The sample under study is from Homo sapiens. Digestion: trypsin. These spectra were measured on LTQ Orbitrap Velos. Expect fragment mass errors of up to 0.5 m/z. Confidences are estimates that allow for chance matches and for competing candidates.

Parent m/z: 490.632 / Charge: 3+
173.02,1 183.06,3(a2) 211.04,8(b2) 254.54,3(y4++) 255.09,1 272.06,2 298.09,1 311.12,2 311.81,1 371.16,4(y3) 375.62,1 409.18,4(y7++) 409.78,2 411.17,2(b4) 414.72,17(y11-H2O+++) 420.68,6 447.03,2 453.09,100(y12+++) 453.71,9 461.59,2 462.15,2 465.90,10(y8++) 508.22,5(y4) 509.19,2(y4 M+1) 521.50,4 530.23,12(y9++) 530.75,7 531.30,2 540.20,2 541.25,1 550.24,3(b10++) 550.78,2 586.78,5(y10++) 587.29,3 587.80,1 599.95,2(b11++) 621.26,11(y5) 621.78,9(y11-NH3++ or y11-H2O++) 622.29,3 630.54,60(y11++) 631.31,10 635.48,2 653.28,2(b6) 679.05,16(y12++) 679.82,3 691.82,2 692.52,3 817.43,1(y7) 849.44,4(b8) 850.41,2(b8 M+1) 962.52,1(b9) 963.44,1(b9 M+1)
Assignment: LPSLELPVLHVPR
ID confidence: high
Explained intensity: 78%
Bonds covered: 10 of 12
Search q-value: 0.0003
Source protein: Apolipoprotein B-100 (APOB, P04114)
Taxon: Homo sapiens